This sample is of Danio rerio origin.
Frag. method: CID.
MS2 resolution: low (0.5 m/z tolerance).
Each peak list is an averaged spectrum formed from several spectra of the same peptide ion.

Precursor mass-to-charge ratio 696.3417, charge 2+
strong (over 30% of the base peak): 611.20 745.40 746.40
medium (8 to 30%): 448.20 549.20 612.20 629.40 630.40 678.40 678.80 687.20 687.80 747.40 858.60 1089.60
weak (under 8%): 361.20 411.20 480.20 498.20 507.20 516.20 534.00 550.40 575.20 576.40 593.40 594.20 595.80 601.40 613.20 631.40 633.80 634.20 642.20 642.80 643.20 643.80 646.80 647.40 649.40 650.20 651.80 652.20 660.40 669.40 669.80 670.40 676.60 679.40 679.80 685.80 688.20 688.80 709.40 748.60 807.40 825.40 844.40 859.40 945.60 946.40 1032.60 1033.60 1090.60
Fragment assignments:
- 361.20: y3 +DRA
- 448.20: y4 +S
- 549.20: y5 +T
- 745.40: y7 +PV
- 858.60: y8 +L
- 945.60: y9 +S
- 1032.60: y10 +S
- 1089.60: y11 +G
- 647.40: b8
- 516.20: b7-H2O
- 629.40: b8-H2O
- 825.40: b10-H2O
- 687.20: prec-H2O²⁺
- 630.40: b8-H2O+i
- 746.40: y7+i
- 859.40: y8+i
- 946.40: y9+i
- 1033.60: y10+i
- 1090.60: y11+i
Sequence: GGSTGSSLPVTSDRA
Confidence: 0.99
Lower-ranked matches: none
Modified residues: none | Molecular formula: C55H94N18O24 | Explained intensity: 54% | Backbone bonds with an ion: 8 of 14 | Order taken from the database: G1-T4, P9-V10, D13-A15